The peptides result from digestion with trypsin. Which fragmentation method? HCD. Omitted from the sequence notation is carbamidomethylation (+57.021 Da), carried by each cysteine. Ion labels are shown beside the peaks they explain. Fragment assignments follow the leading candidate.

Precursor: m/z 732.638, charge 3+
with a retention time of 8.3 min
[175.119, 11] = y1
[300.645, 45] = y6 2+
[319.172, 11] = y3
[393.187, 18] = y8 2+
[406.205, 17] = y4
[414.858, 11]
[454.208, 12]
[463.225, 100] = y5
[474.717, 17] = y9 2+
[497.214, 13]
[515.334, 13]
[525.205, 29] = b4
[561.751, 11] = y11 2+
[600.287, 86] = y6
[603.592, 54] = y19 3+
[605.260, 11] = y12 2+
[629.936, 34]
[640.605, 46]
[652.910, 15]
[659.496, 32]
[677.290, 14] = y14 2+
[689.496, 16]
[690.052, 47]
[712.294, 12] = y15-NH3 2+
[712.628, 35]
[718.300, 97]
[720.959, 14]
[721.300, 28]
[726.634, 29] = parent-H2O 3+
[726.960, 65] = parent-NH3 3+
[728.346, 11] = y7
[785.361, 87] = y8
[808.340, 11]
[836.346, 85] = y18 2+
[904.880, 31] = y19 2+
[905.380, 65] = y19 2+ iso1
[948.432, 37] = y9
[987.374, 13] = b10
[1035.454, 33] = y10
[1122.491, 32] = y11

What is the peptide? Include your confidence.
[Carbamyl]-SEQHGSSSGSSSSYGQHGSGSR [99%]